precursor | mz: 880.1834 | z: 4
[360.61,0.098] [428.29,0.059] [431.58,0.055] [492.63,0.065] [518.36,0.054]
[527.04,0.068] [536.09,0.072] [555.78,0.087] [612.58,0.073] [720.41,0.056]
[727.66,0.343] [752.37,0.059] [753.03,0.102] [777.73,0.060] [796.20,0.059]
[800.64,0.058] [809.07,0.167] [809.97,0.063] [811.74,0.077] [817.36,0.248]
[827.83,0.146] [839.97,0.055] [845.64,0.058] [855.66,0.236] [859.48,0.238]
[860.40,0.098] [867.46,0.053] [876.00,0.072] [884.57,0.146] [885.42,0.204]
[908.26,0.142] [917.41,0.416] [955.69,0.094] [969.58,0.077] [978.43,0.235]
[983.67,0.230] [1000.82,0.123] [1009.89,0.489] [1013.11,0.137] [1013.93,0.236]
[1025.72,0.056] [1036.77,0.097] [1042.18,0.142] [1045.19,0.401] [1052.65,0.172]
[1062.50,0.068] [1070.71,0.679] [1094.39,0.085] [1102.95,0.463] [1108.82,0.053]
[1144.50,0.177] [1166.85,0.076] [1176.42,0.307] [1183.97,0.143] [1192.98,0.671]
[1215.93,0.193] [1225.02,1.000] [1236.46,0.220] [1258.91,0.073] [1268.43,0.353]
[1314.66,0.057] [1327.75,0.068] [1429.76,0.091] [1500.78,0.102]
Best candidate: GLRDLGDQQSPFDAWNTLQQTESLPLRM[Oxidation]ER
Probability correct: 0.99
Alternatives: none found
Error: -0.3 ppm
Matched intensity: 53%
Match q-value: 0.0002
Observed mass: 3516.704 Da
Stretches of unproven order: G1-G6, W15-T17, L18-P25, L26-R30
Assignments:
[360.61,0.098] [?] [428.29,0.059] [b8++] [431.58,0.055] [?] [492.63,0.065] [b9++] [518.36,0.054] [?]
[527.04,0.068] [?] [536.09,0.072] [b10++] [555.78,0.087] [?] [612.58,0.073] [b6] [720.41,0.056] [y5]
[727.66,0.343] [b7] [752.37,0.059] [?] [753.03,0.102] [?] [777.73,0.060] [?] [796.20,0.059] [?]
[800.64,0.058] [y6-NH3] [809.07,0.167] [y13++] [809.97,0.063] [?] [811.74,0.077] [?] [817.36,0.248] [?]
[827.83,0.146] [?] [839.97,0.055] [?] [845.64,0.058] [?] [855.66,0.236] [b8] [859.48,0.238] [?]
[860.40,0.098] [?] [867.46,0.053] [?] [876.00,0.072] [prec-H2O++++] [884.57,0.146] [?] [885.42,0.204] [?]
[908.26,0.142] [?] [917.41,0.416] [?] [955.69,0.094] [a9] [969.58,0.077] [?] [978.43,0.235] [?]
[983.67,0.230] [b9] [1000.82,0.123] [y16-H2O++ or y8-NH3] [1009.89,0.489] [y16++] [1013.11,0.137] [?] [1013.93,0.236] [?]
[1025.72,0.056] [?] [1036.77,0.097] [?] [1042.18,0.142] [?] [1045.19,0.401] [y17++] [1052.65,0.172] [b10-H2O]
[1062.50,0.068] [?] [1070.71,0.679] [b10] [1094.39,0.085] [?] [1102.95,0.463] [y18++] [1108.82,0.053] [?]
[1144.50,0.177] [?] [1166.85,0.076] [?] [1176.42,0.307] [y19++] [1183.97,0.143] [?] [1192.98,0.671] [?]
[1215.93,0.193] [y20-H2O++] [1225.02,1.000] [y20++] [1236.46,0.220] [?] [1258.91,0.073] [?] [1268.43,0.353] [y21++]
[1314.66,0.057] [b12] [1327.75,0.068] [?] [1429.76,0.091] [b13] [1500.78,0.102] [b14]

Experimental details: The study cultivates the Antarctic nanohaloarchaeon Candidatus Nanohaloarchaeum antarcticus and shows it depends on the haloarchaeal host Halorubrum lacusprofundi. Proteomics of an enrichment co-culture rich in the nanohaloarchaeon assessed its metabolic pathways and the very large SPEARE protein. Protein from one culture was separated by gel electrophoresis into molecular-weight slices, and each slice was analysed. Sample details: run type: fraction series; organism: Candidatus Nanohaloarchaeum antarcticus with Halorubrum lacusprofundi (enrichment co-culture); material: cells (whole cell protein extract); extract: SDS-PAGE gel slice, in-gel trypsin digest; fraction: gel slice 52-95 kDa. Enzyme: trypsin. Acquisition instrument: Orbitrap Fusion Lumos. Expect fragment mass errors of up to 0.5 m/z.